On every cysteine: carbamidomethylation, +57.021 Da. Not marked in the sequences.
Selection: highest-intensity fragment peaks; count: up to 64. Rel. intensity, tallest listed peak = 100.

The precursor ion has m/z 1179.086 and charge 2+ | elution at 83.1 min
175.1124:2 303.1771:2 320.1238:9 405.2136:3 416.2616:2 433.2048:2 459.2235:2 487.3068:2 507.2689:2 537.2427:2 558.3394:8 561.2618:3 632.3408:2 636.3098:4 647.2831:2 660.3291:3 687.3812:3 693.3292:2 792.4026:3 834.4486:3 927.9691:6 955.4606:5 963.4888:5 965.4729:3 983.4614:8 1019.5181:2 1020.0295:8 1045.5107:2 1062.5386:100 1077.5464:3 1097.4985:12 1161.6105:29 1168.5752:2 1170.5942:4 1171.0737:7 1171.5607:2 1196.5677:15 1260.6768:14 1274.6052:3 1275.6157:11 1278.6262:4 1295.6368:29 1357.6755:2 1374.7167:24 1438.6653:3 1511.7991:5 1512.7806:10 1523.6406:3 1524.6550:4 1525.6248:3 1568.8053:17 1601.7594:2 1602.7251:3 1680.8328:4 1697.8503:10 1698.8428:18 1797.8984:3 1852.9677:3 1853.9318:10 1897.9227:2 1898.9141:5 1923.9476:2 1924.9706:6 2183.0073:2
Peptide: GFDIAGVEGHNVVPMFEAALQR
Confidence: 99%
Mods: none
Elemental formula: C105H161N29O31S
Explained intensity: 78%
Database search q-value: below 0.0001
Neutral mass: 2356.157 Da
Residues whose order the peaks leave open: G1-D3, Q21-R22
Fragment annotation:
| m/z | ion |
|---|---|
| 303.1771 | y2 |
| 320.1238 | b3 |
| 405.2136 | a4 |
| 416.2616 | y3 |
| 433.2048 | b4 |
| 487.3068 | y4 |
| 558.3394 | y5 |
| 561.2618 | b6 |
| 632.3408 | a7 |
| 647.2831 | internal-PMFEAA |
| 660.3291 | b7 |
| 687.3812 | y6 |
| 834.4486 | y7 |
| 955.4606 | a10 |
| 965.4729 | y8 |
| 983.4614 | b10 |
| 1019.5181 | y19 2+ |
| 1045.5107 | y9-NH3 |
| 1062.5386 | y9 |
| 1097.4985 | b11 |
| 1161.6105 | y10 |
| 1168.5752 | a12 |
| 1170.5942 | p-NH3 2+ |
| 1196.5677 | b12 |
| 1260.6768 | y11 |
| 1278.6262 | b13-NH3 |
| 1295.6368 | b13 |
| 1357.6755 | y12-NH3 |
| 1374.7167 | y12 |
| 1511.7991 | y13 |
| 1568.8053 | y14 |
| 1680.8328 | y15-NH3 |
| 1697.8503 | y15 |
| 1698.8428 | y15 M+1 |
| 1853.9318 | y17 |
| 1924.9706 | y18 |

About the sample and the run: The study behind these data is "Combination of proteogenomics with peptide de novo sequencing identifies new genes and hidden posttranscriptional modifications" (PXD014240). The specimen is from Sordaria macrospora. Experimental condition: strain: R19027 (wild type); genotype: wild type; genome: PRJNA391581; material: mycelium; time: 7 days; medium: BMM liquid medium; method: trypsin digestion, pH 8. Protease for the digest: trypsin.